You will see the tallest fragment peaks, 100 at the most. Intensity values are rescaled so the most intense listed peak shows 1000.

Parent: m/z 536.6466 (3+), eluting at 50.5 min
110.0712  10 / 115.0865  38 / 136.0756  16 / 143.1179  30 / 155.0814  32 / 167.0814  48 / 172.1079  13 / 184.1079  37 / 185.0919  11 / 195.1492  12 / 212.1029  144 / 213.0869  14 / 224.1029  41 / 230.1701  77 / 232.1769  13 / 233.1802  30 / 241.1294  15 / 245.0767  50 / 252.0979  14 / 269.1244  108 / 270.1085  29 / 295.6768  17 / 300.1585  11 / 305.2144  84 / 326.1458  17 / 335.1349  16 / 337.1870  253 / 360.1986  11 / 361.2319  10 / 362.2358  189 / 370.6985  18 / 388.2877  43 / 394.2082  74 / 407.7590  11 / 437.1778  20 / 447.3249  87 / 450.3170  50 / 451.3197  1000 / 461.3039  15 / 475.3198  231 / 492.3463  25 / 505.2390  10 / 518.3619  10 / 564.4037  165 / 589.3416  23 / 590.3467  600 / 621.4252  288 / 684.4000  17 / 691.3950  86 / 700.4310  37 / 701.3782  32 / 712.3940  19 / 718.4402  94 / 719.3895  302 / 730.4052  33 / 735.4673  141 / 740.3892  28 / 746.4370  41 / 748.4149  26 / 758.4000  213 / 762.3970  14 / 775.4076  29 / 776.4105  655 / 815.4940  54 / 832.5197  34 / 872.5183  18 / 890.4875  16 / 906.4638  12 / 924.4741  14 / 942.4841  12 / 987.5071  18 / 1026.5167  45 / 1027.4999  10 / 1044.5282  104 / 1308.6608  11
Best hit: [+304.2071]-GIDEGPNGLK[+304.2071]
Reliability: secure, 99%
Competing matches: none found
PTMs: a TMTpro tag on the N-terminus and a TMTpro tag on K10
Formula: C58[13C]14H120N14[15N]4O22
Mass error: +0.3 ppm
Intensity explained: 79%
Bond coverage: 9 of 9
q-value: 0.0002
Observed mass: 1606.918 Da
Ions assigned:
155.0814  int. GP
184.1079  int. PN-CO
212.1029  int. PN
245.0767  int. DE
269.1244  int. GPN
305.2144  tag ion
326.1458  int. GPNG
362.2358  b1
447.3249  a2
451.3197  y1
475.3198  b2
564.4037  y2
590.3467  b3
621.4252  y3
691.3950  a4
701.3782  b4-H2O
718.4402  y4-NH3
719.3895  b4
735.4673  y4
748.4149  a5
758.4000  b5-H2O
776.4105  b5
815.4940  y5-NH3
832.5197  y5
872.5183  y6-NH3
987.5071  b7
1026.5167  b8-H2O
1027.4999  b8-NH3
1044.5282  b8

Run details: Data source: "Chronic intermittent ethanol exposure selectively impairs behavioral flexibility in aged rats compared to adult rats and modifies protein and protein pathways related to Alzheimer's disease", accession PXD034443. The specimen is from Rattus norvegicus. Sample conditions: material: hippocampus; time: young adult (8 weeks old at start); tmt mix: ethanol gavage and water gavage rats; fraction: 22. Proteins were digested with trypsin. Data were collected on Q Exactive HF.